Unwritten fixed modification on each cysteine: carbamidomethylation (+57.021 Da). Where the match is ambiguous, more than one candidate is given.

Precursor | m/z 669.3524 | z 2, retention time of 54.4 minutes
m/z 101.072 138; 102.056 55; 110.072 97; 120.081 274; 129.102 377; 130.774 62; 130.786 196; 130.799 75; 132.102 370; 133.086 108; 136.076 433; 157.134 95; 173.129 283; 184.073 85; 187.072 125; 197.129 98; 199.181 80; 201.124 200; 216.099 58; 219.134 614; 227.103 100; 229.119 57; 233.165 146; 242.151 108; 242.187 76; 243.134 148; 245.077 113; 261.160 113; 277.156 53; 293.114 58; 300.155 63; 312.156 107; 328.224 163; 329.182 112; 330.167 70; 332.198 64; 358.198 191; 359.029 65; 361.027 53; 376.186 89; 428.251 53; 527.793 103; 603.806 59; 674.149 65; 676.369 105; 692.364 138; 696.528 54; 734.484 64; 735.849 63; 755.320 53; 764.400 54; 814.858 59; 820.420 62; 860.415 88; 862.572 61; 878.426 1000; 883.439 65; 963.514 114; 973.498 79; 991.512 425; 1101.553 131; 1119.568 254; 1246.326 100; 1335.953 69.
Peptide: GEIKTFSDLQSL [99%]
Modified residues: none; Formula: C59H96N14O21; Monoisotopic mass: 1336.6874 Da; Precursor mass error: +2.1 ppm; Explained intensity: 53%; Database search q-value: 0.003; Protein: LINE-1 type transposase domain-containing protein 1 (L1TD1, Q5T7N2); Location: 288-299; Taxon: Homo sapiens
Assignments: 132.102 y1, 219.134 y2, 187.072 b2, 300.155 b3, 428.251 b4, 676.369 b6, 878.426 b8, 991.512 b9, 1119.568 b10, 603.806 b11++, 201.124 y2-H2O, 329.182 y3-H2O, 330.167 y3-NH3, 860.415 b8-H2O, 973.498 b9-H2O, 1101.553 b10-H2O, 963.514 a9, 216.099 QS internal, 229.119 DL internal, 242.151 LQ internal, 242.187 IK internal, 243.134 EI internal, 101.072 Imm-Q, 102.056 Imm-E, 120.081 Imm-F

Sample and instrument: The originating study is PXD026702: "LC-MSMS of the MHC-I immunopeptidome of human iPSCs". Derived from Homo sapiens. The sample: strain: hiPSC22; material: cells; treatment: interferon gamma; dose: 40 ng/mL; time: 72 hours; extract: MHC class I immunoprecipitation (W6/32). No protease digestion was performed before the peptides were measured. The spectra were recorded on Q Exactive HF.